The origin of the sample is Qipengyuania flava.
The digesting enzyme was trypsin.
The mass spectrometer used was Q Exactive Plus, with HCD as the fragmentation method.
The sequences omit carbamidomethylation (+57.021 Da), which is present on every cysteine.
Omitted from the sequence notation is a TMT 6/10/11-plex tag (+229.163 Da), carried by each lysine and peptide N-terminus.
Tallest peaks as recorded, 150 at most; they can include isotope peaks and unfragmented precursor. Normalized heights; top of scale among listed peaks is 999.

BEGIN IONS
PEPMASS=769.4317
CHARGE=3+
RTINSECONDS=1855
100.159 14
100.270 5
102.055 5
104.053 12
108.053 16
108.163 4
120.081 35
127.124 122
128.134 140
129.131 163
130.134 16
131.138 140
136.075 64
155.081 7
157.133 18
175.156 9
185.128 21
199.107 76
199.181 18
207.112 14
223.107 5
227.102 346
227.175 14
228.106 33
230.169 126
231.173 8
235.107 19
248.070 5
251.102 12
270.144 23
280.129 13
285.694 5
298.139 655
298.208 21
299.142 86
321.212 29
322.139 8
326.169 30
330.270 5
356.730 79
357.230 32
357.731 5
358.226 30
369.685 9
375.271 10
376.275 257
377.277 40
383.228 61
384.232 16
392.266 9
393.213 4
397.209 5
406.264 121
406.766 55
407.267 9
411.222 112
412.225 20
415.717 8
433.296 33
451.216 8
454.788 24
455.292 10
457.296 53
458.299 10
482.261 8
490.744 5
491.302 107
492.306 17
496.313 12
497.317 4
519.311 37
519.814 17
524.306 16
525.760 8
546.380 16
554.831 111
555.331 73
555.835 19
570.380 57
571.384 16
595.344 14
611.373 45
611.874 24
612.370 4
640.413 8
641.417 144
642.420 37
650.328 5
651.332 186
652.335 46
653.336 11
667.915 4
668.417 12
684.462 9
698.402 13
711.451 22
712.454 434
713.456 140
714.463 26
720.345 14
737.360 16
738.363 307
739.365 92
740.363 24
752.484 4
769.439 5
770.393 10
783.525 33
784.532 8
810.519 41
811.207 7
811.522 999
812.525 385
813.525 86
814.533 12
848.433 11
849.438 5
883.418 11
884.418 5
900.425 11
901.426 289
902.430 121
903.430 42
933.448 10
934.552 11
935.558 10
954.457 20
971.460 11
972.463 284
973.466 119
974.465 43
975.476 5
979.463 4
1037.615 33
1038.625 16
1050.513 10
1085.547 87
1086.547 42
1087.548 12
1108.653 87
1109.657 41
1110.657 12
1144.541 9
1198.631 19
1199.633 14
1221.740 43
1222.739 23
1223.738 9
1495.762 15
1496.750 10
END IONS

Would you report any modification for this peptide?
The answer is no.

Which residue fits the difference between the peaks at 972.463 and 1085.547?
The residue mass of leucine or isoleucine (L/I) is 113.084, which matches the gap of 113.084.

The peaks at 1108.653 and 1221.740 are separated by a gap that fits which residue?
Between the peaks lies a gap of 113.087, matching leucine or isoleucine (L/I), for which the residue mass is 113.084.

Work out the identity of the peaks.
376.275 y1, 491.302 y2, 651.332 y3, 326.169 y3++, 738.363 y4, 369.685 y4++, 901.426 y5, 451.216 y5++, 972.463 y6, 1085.547 y7, 1198.631 y8, 1495.762 y11, 358.226 b1, 457.296 b2, 570.380 b3, 641.417 b4, 712.454 b5, 811.522 b6, 1037.615 b8, 1108.653 b9, 1221.740 b10, 883.418 y5-H2O, 954.457 y6-H2O, 684.462 a5, 783.525 a6, 157.133 LA-CO internal, 185.128 LA internal, 199.107 PE-CO internal, 199.181 LI-CO internal, 207.112 AY-CO internal, 223.107 YS-CO internal, 227.102 PE internal, 227.175 LI internal, 235.107 AY internal, 248.070 SC internal, 251.102 YS internal, 280.129 PEA-H2O internal, 298.139 PEA internal, 322.139 AYS internal, 397.209 AVPE internal, 411.222 PEAL internal, 524.306 PEALI internal, 595.344 PEALIA internal, 102.055 imm E, 136.075 imm Y, 230.169 cleaved tag, 127.124 tag reporter, 128.134 tag reporter, 129.131 tag reporter, 130.134 tag reporter, 131.138 tag reporter, 228.106 PE internal M+1, 231.173 cleaved tag M+1, 299.142 PEA internal M+1, 377.277 y1 M+1, 412.225 PEAL internal M+1, 458.299 b2 M+1, 492.306 y2 M+1, 571.384 b3 M+1, 642.420 b4 M+1, 652.335 y3 M+1, 653.336 y3 M+2, 713.456 b5 M+1, 714.463 b5 M+2, 739.365 y4 M+1, 740.363 y4 M+2, 784.532 a6 M+1, 812.525 b6 M+1, 813.525 b6 M+2, 814.533 b6 M+3, 884.418 y5-H2O M+1, 902.430 y5 M+1, 903.430 y5 M+2, 973.466 y6 M+1, 974.465 y6 M+2, 975.476 y6 M+3, 1038.625 b8 M+1, 1086.547 y7 M+1, 1087.548 y7 M+2, 1109.657 b9 M+1, 1110.657 b9 M+2, 1199.633 y8 M+1, 1222.739 b10 M+1, 1223.738 b10 M+2

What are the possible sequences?
QVLAAVPEALIAYSCDK (99%)